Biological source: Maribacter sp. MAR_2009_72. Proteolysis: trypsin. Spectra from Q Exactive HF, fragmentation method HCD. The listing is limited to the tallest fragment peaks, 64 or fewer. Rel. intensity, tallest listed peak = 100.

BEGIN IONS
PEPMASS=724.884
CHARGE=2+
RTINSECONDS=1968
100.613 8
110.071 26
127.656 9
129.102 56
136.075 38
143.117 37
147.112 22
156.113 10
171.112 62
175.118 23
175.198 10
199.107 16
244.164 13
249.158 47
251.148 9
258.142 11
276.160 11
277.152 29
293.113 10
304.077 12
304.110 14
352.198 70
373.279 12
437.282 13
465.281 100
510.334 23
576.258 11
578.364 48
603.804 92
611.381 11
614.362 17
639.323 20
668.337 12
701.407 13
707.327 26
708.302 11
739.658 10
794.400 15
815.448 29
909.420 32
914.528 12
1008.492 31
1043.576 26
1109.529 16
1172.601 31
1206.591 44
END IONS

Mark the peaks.
y1 (147.112), y2 (276.160), y6 (701.407), y7 (815.448), y8 (914.528), y9 (1043.576), y10 (1172.601), y11++ (668.337), b2 (277.152), y1-H2O (129.102), y2-H2O (258.142), a2 (249.158), imm(Y) (136.075)

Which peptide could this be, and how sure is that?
{"IYEEVNSPLKEK": "very high"}
Probable co-eluting peptide: GIAPTVDAMESTKK (2+), giving b2 (171.112), y7 (794.400), y8 (909.420), y9 (1008.492), y11 (1206.591)